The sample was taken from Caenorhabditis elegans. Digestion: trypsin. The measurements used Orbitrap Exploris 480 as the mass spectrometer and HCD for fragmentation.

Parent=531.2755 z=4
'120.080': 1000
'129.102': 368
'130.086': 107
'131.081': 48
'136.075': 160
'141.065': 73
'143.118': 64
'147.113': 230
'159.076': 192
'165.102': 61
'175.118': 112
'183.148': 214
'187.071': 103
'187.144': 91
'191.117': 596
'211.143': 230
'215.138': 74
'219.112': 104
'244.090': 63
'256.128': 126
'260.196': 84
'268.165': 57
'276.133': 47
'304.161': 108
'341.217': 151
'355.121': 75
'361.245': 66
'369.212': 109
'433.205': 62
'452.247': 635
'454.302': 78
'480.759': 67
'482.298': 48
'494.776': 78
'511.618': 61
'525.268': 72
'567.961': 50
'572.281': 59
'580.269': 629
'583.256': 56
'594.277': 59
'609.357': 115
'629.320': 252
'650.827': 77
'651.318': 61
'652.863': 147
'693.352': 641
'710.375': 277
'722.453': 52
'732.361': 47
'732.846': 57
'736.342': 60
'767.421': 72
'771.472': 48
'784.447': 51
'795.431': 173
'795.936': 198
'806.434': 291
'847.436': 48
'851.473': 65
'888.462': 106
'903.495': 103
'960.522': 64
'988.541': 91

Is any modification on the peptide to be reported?
No, there is none to report.

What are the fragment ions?
120.080 is F immonium, 129.102 is y(1)-H2O, 130.086 is y(1)-NH3, 147.113 is y(1), 191.117 is a(2), 219.112 is b(2), 260.196 is y(2), 361.245 is y(3), 494.776 is y(8)^2, 511.618 is y(13)^3, 609.357 is y(5), 652.863 is y(11)^2, 710.375 is y(12)^2, 722.453 is y(6), 795.431 is y(14)^2, 795.936 is y(14)^2 iso1, 851.473 is y(7), 888.462 is y(16)^2, 988.541 is y(8)

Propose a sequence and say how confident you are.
{"AFQGEGLDSTKHEITFTLK": "99%"}

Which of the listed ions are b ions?
b2.

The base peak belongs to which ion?
The peak at m/z 120.080 is F immonium: the immonium ion of phenylalanine.

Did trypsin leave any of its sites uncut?
After K11; 1 in total.

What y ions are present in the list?
y1, y2, y3, y5, y6, y7, y8, y11, y12, y13, y14 and y16.